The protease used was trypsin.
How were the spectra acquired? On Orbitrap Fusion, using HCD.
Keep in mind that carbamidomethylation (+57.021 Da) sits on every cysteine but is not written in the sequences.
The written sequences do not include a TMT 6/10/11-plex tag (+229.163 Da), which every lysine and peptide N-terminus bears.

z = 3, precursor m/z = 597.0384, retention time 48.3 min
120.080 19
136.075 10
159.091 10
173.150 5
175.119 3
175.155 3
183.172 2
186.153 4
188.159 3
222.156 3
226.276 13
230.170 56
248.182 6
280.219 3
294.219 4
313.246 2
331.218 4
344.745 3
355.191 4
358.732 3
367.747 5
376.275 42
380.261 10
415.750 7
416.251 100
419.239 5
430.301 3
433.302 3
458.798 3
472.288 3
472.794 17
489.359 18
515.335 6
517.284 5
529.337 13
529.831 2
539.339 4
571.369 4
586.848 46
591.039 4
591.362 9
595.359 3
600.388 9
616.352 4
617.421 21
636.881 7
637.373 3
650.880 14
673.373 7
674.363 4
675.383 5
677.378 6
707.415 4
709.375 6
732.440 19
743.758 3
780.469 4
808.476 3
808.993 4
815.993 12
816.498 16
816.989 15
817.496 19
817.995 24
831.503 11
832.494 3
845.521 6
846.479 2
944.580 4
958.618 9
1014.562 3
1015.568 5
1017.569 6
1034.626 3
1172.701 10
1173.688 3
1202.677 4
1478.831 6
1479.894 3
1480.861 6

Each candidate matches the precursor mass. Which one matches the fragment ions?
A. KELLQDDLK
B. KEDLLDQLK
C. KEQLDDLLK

B, sequence KEDLLDQLK.

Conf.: 0.99
Peak annotations: b3^2+ 416.25, whole tag 230.17, b6^2+ 586.85, y1 376.28, y3 617.42, y4 732.44, y2 489.36, b4^2+ 472.79, b7^2+ 650.88, b5^2+ 529.34, b3 831.50, b6 1172.70, y3-NH3 600.39, prec-NH3^3+ 591.36, y6 958.62, y5 845.52, b8^2+ 707.42, b4 944.58, y8 1202.68, b1^2+ 294.22, prec-H2O^3+ 591.04, b2^2+ 358.73